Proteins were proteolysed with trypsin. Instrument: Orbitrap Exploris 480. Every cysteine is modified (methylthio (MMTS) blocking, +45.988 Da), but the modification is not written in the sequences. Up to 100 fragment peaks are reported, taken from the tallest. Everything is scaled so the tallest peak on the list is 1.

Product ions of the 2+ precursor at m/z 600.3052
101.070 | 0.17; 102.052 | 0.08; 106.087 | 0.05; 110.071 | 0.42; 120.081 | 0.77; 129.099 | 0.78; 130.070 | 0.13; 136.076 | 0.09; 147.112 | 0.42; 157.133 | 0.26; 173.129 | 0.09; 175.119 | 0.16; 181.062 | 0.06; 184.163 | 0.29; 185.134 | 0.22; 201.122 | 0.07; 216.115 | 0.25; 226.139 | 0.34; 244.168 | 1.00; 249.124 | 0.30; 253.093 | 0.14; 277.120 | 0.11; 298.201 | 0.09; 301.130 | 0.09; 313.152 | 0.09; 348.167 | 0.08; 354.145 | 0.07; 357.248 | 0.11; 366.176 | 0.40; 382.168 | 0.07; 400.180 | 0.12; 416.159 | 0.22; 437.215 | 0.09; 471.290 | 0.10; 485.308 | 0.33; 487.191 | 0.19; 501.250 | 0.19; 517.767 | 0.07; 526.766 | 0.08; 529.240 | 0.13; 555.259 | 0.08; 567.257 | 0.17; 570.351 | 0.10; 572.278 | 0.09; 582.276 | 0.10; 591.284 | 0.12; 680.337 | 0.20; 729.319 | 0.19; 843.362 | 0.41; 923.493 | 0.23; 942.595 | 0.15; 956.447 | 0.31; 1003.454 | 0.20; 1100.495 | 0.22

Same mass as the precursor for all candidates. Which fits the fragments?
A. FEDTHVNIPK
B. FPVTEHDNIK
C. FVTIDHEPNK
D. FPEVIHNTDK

Answer: A

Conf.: 0.99
Assignments: 147.112 [y1]; 244.168 [y2]; 357.248 [y3]; 471.290 [y4]; 570.351 [y5]; 923.493 [y8]; 526.766 [y9²⁺]; 277.120 [b2]; 729.319 [b6]; 843.362 [b7]; 956.447 [b8]; 517.767 [y9-H2O²⁺]; 249.124 [a2]; 110.071 [imm. H]; 120.081 [imm. F]